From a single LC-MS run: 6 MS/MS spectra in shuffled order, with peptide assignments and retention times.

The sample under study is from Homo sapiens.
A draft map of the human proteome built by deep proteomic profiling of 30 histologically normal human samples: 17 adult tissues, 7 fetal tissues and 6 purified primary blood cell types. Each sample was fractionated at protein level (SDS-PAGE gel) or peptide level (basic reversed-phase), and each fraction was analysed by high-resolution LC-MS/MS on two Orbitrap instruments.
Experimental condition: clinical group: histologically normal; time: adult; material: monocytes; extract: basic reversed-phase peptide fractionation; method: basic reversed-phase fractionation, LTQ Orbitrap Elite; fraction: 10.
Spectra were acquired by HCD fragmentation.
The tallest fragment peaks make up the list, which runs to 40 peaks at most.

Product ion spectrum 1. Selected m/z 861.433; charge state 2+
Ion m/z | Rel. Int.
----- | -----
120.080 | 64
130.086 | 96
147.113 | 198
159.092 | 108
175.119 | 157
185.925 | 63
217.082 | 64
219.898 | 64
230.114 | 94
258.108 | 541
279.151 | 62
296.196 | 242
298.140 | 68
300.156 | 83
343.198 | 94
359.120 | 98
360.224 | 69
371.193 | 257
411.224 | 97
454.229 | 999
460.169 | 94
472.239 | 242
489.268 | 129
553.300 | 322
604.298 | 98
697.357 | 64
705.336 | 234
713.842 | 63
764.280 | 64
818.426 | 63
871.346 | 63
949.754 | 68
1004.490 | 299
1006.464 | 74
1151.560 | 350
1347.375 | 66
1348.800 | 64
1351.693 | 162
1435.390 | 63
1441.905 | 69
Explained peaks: 147.113 [y1 +K], 360.224 [y3 +NV], 489.268 [y4 +E], 604.298 [y5 +D], 705.336 [y6 +T], 818.426 [y7 +L], 1004.490 [y9 +GE], 1151.560 [y10 +F], 258.108 [b2 +[+43.0058]-DV], 371.193 [b3 +I], 472.239 [b4 +T], 130.086 [y1-NH3], 454.229 [b4-H2O], 553.300 [b5-H2O], 230.114 [a2], 343.198 [a3], 217.082 [internal TD], 300.156 [internal GEL], 359.120 [internal DEN], 460.169 [internal TDEN], 120.080 [imm F]
Best hit: [+43.0058]-DVITVFGELTDENVK
Probability: 99%
tR = 79.1 min

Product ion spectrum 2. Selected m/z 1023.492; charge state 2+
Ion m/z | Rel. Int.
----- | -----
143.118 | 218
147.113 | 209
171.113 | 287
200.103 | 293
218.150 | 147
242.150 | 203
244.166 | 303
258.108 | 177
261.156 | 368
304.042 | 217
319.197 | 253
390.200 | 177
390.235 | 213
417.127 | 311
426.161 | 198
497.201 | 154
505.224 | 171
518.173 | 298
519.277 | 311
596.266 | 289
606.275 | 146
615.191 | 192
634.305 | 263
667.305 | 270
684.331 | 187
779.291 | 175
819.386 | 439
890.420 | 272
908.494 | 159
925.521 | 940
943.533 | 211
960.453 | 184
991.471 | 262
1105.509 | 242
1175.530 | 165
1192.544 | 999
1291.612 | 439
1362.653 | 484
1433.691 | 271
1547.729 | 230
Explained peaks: 147.113 [y1 +K], 218.150 [y2 +A], 319.197 [y3 +T], 390.235 [y4 +A], 519.277 [y5 +E], 634.305 [y6 +D], 819.386 [y8 +GQ], 890.420 [y9 +A], 991.471 [y10 +T], 1105.509 [y11 +N], 1192.544 [y12 +S], 1291.612 [y13 +V], 1362.653 [y14 +A], 1433.691 [y15 +A], 1547.729 [y16 +N], 171.113 [b2 +GL], 242.150 [b3 +A], 684.331 [b7], 596.266 [b6-NH3], 667.305 [b7-NH3], 143.118 [a2], 200.103 [internal AQ], 258.108 [internal QE]
Best hit: GLAQENAAVSNTAGQDEATAK
Probability: 99%
tR = 21.3 min

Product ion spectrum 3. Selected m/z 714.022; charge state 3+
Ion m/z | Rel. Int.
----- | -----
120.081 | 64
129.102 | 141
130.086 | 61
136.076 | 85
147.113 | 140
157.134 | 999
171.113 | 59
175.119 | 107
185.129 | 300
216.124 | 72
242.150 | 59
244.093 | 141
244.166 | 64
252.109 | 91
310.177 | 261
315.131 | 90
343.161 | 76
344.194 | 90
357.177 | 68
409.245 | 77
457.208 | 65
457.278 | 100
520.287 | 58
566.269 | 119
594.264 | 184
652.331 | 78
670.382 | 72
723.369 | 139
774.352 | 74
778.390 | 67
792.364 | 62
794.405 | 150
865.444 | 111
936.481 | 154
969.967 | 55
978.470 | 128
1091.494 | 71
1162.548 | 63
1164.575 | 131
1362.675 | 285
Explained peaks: 147.113 [y1 +K], 310.177 [y2 +Y], 409.245 [y3 +V], 652.331 [y5 +NE], 723.369 [y6 +A], 794.405 [y7 +A], 865.444 [y8 +A], 936.481 [y9 +A], 1164.575 [y11 +PM], 1362.675 [y13 +PT], 978.470 [y19²⁺], 185.129 [b2 +AL], 242.150 [b3 +G], 357.177 [b4 +D], 778.390 [b8], 129.102 [y1-H2O], 130.086 [y1-NH3], 157.134 [a2], 171.113 [internal LG], 244.093 [internal NE], 252.109 [internal NH], 315.131 [internal ANE], 343.161 [internal NEV], 136.076 [imm Y]
Best hit: ALGDAVNHPTPMAAAANEVYK
Probability: 99%
tR = 38.2 min

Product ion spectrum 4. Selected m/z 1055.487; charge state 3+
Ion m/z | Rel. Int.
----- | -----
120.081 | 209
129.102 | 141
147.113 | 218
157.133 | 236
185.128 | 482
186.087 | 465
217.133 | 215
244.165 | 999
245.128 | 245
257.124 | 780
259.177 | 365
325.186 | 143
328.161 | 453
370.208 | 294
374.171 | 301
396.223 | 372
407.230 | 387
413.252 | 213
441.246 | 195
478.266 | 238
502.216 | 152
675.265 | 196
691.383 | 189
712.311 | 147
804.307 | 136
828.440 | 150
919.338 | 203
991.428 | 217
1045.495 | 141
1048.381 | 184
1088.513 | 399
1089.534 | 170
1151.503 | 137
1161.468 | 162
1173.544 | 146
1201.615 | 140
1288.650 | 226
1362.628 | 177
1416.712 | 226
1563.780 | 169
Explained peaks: 147.113 [y1 +K], 244.165 [y2 +P], 407.230 [y3 +Y], 478.266 [y4 +A], 691.383 [y6 +NV], 828.440 [y7 +H], 1088.513 [y9 +ME], 1201.615 [y10 +I], 1288.650 [y11 +S], 1416.712 [y12 +Q], 1563.780 [y13 +F], 1362.628 [y23²⁺], 185.128 [b2 +LA], 370.208 [b4 +GQ], 441.246 [b5 +A], 129.102 [y1-H2O], 157.133 [a2], 413.252 [a5], 186.087 [internal GQ], 217.133 [internal PF-CO], 245.128 [internal PF], 257.124 [internal AGQ], 328.161 [internal AGQA], 374.171 [internal PFE], 675.265 [internal PFEGED], 120.081 [imm F]
Best hit: LAGQAPFEGEDEDELFQSIMEHNVAYPK
Probability: 99%
tR = 69.0 min

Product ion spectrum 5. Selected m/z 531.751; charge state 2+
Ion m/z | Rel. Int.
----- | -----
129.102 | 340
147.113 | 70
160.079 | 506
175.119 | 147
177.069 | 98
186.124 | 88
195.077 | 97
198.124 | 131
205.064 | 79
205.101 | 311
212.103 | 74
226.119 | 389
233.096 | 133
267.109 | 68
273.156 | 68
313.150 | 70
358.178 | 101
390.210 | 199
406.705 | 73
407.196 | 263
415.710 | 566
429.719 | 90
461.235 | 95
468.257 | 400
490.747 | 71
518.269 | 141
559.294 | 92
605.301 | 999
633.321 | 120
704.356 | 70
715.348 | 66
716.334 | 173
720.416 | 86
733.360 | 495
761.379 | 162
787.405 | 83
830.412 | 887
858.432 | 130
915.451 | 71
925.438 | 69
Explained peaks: 175.119 [y1 +R], 390.210 [y4 +SAG], 518.269 [y5 +Q], 605.301 [y6 +S], 733.360 [y7 +Q], 830.412 [y8 +P], 415.710 [y8²⁺], 233.096 [b2 +MT], 715.348 [y7-H2O], 716.334 [y7-NH3], 358.178 [y7-H2O²⁺], 406.705 [y8-H2O²⁺], 407.196 [y8-NH3²⁺], 205.101 [a2], 198.124 [internal PQ-CO], 226.119 [internal PQ], 313.150 [internal PQS]
Best hit: MTPQSQSAGR
Probability: 90%
tR = 10.5 min

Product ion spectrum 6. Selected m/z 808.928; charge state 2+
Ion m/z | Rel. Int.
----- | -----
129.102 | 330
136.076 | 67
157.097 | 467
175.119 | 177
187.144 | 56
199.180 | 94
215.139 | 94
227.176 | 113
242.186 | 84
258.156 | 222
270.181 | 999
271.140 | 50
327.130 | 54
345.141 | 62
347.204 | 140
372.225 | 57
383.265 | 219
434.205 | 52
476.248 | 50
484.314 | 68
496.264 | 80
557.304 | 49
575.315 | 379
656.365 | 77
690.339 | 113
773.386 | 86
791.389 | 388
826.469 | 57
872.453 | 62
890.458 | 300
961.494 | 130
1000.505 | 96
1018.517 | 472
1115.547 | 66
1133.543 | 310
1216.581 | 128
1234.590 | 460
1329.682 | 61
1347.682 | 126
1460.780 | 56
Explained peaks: 175.119 [y1 +R], 347.204 [y3 +AT], 476.248 [y4 +E], 575.315 [y5 +V], 690.339 [y6 +D], 791.389 [y7 +T], 890.458 [y8 +V], 961.494 [y9 +A], 1018.517 [y10 +G], 1133.543 [y11 +D], 1234.590 [y12 +T], 1347.682 [y13 +L], 157.097 [b1 +[+43.0058]-L], 270.181 [b2 +L], 383.265 [b3 +L], 484.314 [b4 +T], 656.365 [b6 +DG], 826.469 [b8 +AV], 258.156 [y2-H2O], 557.304 [y5-H2O], 773.386 [y7-H2O], 872.453 [y8-H2O], 1000.505 [y10-H2O], 1216.581 [y12-H2O], 129.102 [a1], 242.186 [a2], 187.144 [internal LT-CO], 199.180 [internal LL-CO], 215.139 [internal LT], 227.176 [internal LL], 345.141 [internal TDGA]
Best hit: [+43.0058]-LLLTDGAVTDVEATR
Probability: 99%
tR = 66.2 min